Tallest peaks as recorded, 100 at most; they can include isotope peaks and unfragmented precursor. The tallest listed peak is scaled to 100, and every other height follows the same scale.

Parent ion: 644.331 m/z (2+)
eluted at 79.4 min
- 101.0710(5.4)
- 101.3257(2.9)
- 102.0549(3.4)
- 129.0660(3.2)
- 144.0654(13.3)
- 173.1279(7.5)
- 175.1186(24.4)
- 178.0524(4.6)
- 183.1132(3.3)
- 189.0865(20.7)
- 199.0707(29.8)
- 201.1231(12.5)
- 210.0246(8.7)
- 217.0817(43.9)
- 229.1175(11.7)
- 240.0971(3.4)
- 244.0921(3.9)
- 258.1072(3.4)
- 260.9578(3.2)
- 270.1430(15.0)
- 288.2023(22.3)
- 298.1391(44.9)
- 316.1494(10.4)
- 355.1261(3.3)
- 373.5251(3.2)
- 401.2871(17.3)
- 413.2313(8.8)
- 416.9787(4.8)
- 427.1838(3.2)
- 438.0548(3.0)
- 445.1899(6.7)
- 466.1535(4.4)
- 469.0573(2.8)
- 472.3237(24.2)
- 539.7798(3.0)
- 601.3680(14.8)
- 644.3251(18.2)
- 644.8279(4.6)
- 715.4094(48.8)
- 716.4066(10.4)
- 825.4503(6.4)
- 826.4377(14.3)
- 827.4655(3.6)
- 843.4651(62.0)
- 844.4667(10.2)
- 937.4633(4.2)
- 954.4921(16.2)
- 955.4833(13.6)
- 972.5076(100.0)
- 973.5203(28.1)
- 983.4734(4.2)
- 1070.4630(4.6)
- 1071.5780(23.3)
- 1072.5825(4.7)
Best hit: DTVEQNEALLR
Conf.: 99%
PTMs: none
Molecular formula: C53H90N16O21
Calculated monoisotopic mass: 1286.6466 Da
Explained intensity: 85%
Neutral mass: 1286.647 Da
Explained peaks: 972.51 y8 | 843.47 y7 | 715.41 y6 | 298.14 b3-H2O | 217.08 b2 | 199.07 b2-H2O | 175.12 y1 | 472.32 y4 | 1071.58 y9 | 288.20 y2 | 189.09 a2 | 644.33 precursor++ | 401.29 y3 | 954.49 y8-H2O | 601.37 y5 | 826.44 y7-NH3 | 955.48 y8-NH3 | 201.12 TV internal | 229.12 VE internal | 716.41 y6 isotope | 316.15 b3 | 844.47 y7 isotope | 413.23 y7-H2O++ | 173.13 TV-CO internal | 445.19 b4 | 825.45 y7-H2O | 101.07 imm. Q | 1072.58 y9 isotope | 644.83 precursor++ isotope | 244.09 NE internal | 102.05 imm. E | 240.10 EQ-H2O internal | 258.11 EQ internal | 183.11 TV-H2O internal | 427.18 b4-H2O

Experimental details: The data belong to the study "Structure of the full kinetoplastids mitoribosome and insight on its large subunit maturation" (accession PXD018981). Organisms in this study: Leishmania tarentolae and Trypanosoma cruzi cruzi. Protein digestion was performed with trypsin. MS/MS acquired on Q Exactive.